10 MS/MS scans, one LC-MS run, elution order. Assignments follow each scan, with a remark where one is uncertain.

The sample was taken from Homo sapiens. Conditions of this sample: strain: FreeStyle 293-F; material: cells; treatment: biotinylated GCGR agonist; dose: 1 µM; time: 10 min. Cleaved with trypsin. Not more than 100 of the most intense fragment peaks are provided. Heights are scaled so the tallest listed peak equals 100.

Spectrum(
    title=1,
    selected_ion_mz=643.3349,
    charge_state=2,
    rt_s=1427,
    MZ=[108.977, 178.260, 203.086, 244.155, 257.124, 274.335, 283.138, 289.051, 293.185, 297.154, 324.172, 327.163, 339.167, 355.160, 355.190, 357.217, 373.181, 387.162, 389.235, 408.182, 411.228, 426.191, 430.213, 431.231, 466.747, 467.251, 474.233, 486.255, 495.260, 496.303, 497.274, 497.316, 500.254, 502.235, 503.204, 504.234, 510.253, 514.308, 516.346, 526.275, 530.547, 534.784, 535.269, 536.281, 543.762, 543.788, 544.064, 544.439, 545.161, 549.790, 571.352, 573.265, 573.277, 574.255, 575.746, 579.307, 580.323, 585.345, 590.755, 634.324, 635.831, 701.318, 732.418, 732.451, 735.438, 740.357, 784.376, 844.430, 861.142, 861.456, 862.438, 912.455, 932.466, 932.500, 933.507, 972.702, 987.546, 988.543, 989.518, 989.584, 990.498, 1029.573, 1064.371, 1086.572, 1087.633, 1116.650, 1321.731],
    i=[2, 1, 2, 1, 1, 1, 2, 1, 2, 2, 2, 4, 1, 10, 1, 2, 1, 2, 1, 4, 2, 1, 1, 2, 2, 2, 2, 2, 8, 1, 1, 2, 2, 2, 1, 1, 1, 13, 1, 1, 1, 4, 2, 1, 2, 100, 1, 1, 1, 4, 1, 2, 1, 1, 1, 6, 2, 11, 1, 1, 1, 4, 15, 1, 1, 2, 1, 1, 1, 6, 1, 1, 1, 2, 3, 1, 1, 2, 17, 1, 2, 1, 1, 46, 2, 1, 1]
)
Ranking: no peptide assigned

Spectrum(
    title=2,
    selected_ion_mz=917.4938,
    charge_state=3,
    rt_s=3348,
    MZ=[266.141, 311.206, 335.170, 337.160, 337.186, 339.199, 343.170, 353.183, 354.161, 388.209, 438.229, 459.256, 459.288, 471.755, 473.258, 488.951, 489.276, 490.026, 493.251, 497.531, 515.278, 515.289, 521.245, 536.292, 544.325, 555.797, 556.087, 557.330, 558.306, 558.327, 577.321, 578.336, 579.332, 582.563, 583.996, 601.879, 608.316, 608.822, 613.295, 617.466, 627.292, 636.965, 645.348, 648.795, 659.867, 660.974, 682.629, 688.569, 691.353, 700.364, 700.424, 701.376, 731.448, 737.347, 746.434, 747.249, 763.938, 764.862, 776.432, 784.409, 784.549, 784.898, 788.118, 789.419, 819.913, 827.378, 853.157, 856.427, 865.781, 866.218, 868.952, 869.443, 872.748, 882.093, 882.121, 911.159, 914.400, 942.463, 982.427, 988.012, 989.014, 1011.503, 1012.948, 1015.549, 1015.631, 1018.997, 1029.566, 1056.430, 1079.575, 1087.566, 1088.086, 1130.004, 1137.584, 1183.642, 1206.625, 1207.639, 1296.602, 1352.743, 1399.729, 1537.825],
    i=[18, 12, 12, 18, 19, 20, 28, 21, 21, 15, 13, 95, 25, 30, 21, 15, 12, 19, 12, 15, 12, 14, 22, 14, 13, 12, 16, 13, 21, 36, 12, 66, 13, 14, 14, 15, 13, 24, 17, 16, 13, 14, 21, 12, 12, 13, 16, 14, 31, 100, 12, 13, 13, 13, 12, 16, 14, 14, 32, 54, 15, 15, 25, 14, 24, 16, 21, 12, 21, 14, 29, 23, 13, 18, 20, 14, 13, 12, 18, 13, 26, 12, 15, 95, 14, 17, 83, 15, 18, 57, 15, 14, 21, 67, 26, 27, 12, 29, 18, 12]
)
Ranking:
- VAPAPAAPTPAAPAPAPSWPLSSSVPSQK (probable)
Modifications: none; Protein's organism: Homo sapiens
Peak identities: 700.36 y13^2+, 1015.55 b12, 459.26 y4, 1029.57 y10, 1183.64 b14, 578.34 b7, 784.41 y15^2+, 558.33 y5, 776.43 b9, 691.35 y13-18^2+, 1206.63 y25^2+, 819.91 y16^2+, 353.18 int PAPS, 645.35 y6, 339.20 b4, 337.19 int APAP, 1399.73 y13, 608.32 y11^2+, 988.01 y20^2+, 489.28 b6-18, 515.28 y10^2+, 311.21 a4

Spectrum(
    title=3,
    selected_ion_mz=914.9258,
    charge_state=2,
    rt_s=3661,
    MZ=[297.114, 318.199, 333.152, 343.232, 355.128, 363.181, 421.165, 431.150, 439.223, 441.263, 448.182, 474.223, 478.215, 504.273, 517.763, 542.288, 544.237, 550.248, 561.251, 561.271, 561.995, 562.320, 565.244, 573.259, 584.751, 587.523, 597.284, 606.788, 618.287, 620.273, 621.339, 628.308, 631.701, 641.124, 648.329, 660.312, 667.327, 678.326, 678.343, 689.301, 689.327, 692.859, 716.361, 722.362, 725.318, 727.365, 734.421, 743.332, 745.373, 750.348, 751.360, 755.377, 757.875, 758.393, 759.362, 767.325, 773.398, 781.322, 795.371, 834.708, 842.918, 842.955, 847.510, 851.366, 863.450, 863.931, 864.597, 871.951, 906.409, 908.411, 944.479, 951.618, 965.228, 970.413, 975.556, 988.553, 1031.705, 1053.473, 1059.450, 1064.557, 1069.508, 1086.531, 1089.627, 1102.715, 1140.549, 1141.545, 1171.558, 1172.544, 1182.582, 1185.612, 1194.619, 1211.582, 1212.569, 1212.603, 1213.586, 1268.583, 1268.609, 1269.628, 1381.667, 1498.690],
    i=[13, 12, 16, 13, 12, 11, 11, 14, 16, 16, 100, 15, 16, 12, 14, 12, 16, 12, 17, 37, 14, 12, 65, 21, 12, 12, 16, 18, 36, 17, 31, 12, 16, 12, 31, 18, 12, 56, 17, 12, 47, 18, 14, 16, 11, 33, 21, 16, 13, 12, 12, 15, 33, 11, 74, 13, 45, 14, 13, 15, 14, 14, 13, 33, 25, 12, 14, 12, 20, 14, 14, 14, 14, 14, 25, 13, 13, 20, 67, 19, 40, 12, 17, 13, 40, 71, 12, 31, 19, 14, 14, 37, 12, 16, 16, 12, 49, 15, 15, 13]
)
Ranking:
- (cam)-FQDLGAAYEVLSDSEK (favoured)
Peak identities: 448.18 b3, 565.24 y5, 678.33 y6, 1268.61 y12, 689.33 b6, 1140.55 y10, 1069.51 y9, 1211.58 y11, 561.27 b4, 618.29 b5, 906.41 p-17^2+, 660.31 y6-18, 333.15 b2, 544.24 b4-17, 743.33 b7-17, 478.22 y4, 597.28 y11-18^2+, 1381.67 y13, 431.15 b3-17, 363.18 y3

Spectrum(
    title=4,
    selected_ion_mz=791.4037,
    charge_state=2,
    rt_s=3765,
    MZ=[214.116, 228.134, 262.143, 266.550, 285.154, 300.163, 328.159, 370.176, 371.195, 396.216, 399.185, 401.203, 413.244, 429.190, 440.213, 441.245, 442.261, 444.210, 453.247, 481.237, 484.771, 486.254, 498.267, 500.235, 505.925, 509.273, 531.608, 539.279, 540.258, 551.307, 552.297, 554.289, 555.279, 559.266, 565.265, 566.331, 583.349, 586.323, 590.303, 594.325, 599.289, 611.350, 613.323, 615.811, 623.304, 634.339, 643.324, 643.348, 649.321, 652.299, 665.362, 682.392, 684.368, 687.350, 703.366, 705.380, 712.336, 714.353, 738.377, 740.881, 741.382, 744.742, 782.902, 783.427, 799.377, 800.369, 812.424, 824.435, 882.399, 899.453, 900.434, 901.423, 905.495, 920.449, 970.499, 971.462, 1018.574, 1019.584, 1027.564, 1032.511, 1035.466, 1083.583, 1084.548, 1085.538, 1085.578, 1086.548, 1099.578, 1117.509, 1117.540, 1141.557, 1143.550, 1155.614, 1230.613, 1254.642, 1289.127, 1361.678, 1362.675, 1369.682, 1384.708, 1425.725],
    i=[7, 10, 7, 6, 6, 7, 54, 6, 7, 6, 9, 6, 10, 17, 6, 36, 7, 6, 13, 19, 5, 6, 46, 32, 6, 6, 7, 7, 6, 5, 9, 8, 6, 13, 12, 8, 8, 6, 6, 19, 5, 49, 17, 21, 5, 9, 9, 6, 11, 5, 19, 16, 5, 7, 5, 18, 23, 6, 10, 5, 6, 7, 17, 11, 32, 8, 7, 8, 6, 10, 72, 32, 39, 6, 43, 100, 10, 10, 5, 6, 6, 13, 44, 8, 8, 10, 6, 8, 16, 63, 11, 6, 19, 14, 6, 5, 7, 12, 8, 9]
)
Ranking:
- (cam)-VGNLGLATSFFNER (probable)
Modifications: carbamidomethylation on the N-terminus; Protein's organism: Homo sapiens
Peak identities: 971.46 y8, 900.43 y7, 1141.56 y10, 328.16 b3, 611.35 b6, 498.27 b5, 1084.55 y9, 441.25 b4, 799.38 y6, 712.34 y5, 594.33 b6-17, 665.36 b7-17, 481.24 b5-17, 782.90 p-17^2+, 682.39 b7, 1254.64 y11, 565.27 y4, 783.43 b8, 228.13 int NL, 1425.73 y13, 300.16 a3, 214.12 b2, 882.40 y7-18, 285.15 int GNL

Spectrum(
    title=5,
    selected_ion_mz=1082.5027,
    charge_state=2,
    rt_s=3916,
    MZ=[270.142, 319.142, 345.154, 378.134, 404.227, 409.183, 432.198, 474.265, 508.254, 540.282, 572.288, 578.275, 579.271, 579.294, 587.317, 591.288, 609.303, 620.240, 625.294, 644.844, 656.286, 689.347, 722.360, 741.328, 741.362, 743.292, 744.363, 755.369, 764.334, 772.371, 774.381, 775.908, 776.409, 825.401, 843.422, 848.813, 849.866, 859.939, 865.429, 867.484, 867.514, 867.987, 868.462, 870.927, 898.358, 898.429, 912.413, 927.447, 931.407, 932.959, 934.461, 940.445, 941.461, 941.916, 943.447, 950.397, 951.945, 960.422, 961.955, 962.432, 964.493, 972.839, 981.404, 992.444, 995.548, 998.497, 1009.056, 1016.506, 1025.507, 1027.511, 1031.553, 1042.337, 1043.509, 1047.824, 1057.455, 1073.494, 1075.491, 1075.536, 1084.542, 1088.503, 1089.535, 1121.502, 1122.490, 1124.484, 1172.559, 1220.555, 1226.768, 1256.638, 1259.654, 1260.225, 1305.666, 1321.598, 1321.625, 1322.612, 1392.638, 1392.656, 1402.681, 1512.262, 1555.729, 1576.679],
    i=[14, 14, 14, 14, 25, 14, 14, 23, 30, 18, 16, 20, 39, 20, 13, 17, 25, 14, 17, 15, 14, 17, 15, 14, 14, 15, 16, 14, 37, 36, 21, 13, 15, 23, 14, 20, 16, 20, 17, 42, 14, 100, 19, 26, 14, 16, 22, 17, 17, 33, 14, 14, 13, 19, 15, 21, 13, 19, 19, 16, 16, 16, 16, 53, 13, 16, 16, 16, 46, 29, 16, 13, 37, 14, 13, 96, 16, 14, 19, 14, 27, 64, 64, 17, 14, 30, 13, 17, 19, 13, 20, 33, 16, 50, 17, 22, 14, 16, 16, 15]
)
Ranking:
- GFGFVTYATVEEVDAAM(ox)NAR (secure)
Modifications: oxidation on M17
Peak identities: 1073.49 p-18^2+, 1121.50 y10, 992.44 y9, 1322.61 y12 13C, 1025.51 b10-18, 764.33 y7, 1043.51 b10, 772.37 b7, 1321.60 y12, 1220.56 y11, 508.25 b5, 609.30 b6, 825.40 b8-18, 578.28 y5, 591.29 b6-18, 1392.64 y13, 943.45 y17-17^2+, 409.18 b4, 1172.56 b11, 951.95 y17^2+

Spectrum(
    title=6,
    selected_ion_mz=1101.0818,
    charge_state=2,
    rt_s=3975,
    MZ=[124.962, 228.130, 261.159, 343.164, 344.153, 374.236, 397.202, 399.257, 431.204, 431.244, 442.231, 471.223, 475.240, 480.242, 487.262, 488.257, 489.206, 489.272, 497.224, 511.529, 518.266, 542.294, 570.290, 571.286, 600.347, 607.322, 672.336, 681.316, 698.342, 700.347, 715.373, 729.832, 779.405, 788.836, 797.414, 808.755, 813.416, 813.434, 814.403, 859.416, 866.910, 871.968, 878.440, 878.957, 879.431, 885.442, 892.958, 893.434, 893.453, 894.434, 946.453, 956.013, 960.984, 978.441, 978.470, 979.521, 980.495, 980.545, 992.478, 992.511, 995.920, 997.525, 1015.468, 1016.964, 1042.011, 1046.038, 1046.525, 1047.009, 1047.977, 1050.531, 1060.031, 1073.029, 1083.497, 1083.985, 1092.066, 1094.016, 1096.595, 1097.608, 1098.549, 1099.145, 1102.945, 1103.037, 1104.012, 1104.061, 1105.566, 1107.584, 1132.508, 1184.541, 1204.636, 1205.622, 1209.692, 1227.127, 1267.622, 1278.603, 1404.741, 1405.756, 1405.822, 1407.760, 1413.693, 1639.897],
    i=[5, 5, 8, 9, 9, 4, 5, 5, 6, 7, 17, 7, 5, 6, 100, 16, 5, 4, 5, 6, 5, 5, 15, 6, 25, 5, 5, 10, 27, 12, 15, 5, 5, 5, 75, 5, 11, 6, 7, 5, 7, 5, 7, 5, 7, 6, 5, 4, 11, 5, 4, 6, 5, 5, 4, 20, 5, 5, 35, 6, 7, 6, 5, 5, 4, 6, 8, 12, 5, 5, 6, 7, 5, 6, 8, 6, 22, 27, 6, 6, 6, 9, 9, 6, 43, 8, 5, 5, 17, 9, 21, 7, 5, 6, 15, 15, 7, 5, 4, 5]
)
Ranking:
- (cam)-GIDVQQVSLVINYDLPTNR (favoured)
Peak identities: 487.26 y4, 797.41 b7, 1105.57 y9, 992.48 y8, 698.34 b6, 600.35 y5, 1096.60 b10, 1209.69 b11, 979.52 b9-18, 1204.64 y10, 442.23 b4, 1405.76 y12 13C, 570.29 b5, 1404.74 y12, 715.37 y6, 681.32 b6-17, 343.16 b3, 1092.07 p-18^2+, 471.22 int DVQQ, 878.44 y7, 997.53 b9, 871.97 y15-17^2+, 779.41 b7-18, 542.29 a5, 980.50 b9-17, 228.13 b2, 399.26 int VSLV

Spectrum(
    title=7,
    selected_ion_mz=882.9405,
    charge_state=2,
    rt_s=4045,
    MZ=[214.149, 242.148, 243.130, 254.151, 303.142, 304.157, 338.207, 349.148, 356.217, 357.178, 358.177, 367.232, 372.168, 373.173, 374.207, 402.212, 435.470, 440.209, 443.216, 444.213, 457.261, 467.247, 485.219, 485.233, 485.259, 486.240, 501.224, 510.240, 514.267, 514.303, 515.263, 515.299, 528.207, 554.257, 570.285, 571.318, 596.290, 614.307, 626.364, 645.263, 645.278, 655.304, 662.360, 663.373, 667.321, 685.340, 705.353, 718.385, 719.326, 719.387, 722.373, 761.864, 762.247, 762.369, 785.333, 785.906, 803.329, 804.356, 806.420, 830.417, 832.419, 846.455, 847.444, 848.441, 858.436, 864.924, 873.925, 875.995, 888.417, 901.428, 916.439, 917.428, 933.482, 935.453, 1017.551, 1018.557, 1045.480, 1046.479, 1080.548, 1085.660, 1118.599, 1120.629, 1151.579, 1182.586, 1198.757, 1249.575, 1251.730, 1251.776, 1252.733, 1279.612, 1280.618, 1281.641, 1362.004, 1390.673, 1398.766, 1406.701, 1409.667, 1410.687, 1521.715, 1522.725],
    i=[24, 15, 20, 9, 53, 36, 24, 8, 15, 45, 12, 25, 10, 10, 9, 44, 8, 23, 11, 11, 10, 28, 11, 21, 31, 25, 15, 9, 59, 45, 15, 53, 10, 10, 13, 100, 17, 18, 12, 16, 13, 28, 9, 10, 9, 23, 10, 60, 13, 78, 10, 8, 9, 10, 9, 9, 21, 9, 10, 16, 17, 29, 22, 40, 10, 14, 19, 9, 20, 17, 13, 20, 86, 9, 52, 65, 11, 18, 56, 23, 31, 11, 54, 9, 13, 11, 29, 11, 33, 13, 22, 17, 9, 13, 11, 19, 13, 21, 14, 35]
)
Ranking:
- ELLEEAFSQFGPIER (secure)
Modifications: none; Protein's organism: Homo sapiens
Peak identities: 571.32 y5, 933.48 y8, 718.39 y6, 1080.55 y9, 1151.58 y10, 514.30 y4, 304.16 y2, 1522.73 y13, 485.26 b4, 846.46 y7, 467.25 y8^2+, 338.21 b3-18, 685.34 b6, 1280.62 y11, 243.13 b2, 873.93 p-18^2+, 614.31 b5, 901.43 b8-18, 596.29 b5-18, 832.42 b7, 356.22 b3, 916.44 y8-17, 1409.67 y12, 443.22 int LEEA, 457.26 a4, 667.32 b6-18

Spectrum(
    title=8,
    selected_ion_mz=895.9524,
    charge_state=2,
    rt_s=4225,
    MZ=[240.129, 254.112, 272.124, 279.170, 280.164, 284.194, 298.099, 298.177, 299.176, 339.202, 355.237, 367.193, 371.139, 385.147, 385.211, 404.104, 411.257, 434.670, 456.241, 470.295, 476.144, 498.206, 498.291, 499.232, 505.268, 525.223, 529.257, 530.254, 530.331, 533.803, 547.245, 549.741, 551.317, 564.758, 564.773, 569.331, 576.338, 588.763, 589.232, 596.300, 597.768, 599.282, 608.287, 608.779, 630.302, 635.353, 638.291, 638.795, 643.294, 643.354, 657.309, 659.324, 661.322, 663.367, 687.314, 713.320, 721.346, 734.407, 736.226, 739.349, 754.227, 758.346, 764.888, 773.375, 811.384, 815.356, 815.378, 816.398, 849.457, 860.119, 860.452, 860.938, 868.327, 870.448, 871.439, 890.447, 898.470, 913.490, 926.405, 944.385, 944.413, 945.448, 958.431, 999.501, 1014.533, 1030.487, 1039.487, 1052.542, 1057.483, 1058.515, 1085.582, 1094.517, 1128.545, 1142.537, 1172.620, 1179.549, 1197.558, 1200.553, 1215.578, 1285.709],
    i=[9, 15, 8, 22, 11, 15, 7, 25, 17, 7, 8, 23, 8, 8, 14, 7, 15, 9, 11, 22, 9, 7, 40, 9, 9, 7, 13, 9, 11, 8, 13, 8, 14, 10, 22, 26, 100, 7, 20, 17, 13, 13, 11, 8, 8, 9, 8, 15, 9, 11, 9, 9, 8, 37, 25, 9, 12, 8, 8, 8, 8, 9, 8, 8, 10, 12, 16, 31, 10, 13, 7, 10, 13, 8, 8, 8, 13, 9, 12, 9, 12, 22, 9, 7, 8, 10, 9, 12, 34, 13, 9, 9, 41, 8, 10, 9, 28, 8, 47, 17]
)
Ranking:
- EAVQC(cam)VQELASPSLLF (probable)
Modifications: carbamidomethylation on C5; Protein's organism: Homo sapiens
Peak identities: 576.34 y5, 1215.58 b11, 1128.55 b10, 663.37 y6, 1057.48 b9, 1197.56 b11-18, 298.18 int PSL, 687.31 b6, 279.17 y2, 815.38 b7, 411.26 int PSLL, 254.11 int SPS-18, 385.21 int SPSL, 926.41 b8-18, 944.41 b8, 280.16 int PSL-18, 1039.49 b9-18, 734.41 y7, 272.12 int SPS

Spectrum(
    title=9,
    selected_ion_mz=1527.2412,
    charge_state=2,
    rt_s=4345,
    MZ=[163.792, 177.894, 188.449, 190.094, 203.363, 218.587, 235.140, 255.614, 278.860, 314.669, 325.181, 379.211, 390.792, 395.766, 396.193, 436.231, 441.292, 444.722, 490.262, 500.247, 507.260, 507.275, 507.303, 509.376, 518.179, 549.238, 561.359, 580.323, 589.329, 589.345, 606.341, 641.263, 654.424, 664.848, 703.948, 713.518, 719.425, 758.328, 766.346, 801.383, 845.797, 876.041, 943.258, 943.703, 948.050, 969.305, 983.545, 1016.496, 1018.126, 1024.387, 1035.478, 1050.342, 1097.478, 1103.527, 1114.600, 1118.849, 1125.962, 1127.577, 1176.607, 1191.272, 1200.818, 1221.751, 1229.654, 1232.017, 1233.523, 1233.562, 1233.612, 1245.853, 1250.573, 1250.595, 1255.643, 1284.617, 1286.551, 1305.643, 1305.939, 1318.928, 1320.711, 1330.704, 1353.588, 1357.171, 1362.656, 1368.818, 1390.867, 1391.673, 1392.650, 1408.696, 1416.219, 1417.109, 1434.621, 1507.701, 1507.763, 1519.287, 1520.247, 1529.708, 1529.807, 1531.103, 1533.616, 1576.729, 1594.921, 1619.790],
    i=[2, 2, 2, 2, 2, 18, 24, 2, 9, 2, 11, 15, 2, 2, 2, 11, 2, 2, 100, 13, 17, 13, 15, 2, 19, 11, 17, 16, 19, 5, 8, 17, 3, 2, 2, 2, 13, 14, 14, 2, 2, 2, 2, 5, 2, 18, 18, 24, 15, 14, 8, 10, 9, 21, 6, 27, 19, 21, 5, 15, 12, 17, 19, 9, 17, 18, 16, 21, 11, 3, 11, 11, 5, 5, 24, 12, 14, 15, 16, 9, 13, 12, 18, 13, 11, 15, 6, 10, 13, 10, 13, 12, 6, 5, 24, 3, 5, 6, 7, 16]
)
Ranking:
- (cam)-ITAFVPNDGC(cam)LNFIEENDEVLVAGFGR (uncertain)
Peak identities: 490.26 b4, 589.33 b5, 507.26 y5, 1619.79 b14, 379.21 y3, 1391.67 y25^2+, 719.43 y7, 436.23 y4, 325.18 b3-18, 606.34 y6, 1305.64 y12, 1176.61 y11

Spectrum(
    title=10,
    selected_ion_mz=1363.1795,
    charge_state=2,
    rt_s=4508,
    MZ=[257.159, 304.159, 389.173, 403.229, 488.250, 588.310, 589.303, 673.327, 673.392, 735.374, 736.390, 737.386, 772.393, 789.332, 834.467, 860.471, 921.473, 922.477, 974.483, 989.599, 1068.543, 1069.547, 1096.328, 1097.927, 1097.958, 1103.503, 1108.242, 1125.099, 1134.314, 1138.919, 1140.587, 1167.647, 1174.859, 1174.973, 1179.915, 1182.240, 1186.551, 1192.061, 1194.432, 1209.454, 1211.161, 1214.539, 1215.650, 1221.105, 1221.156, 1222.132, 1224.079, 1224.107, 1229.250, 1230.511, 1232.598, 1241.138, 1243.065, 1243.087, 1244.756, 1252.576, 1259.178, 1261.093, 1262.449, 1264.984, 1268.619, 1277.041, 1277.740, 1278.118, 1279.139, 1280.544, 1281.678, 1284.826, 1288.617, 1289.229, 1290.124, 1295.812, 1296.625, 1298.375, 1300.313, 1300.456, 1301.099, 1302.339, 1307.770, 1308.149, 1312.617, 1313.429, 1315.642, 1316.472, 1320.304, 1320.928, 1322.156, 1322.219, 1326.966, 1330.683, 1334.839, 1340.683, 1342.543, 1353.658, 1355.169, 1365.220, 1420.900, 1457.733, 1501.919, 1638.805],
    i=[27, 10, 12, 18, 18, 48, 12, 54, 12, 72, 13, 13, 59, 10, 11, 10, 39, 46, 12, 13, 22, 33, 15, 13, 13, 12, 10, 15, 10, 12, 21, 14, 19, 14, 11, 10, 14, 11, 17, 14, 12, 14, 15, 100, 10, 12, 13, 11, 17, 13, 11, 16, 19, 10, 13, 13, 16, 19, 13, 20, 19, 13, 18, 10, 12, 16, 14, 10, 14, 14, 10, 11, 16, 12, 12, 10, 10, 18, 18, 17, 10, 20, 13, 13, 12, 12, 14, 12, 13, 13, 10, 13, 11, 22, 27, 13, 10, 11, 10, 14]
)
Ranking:
- (cam)-NLPQYVSNELLEEAFSVFGQVER (uncertain)
Peak identities: 1221.11 y21^2+, 735.37 y6, 772.39 b6, 673.33 b5, 588.31 y5, 921.47 y8, 257.16 a2, 1068.54 y9, 1268.62 y11, 403.23 y3, 488.25 int PQYV, 1457.73 b12, 304.16 y2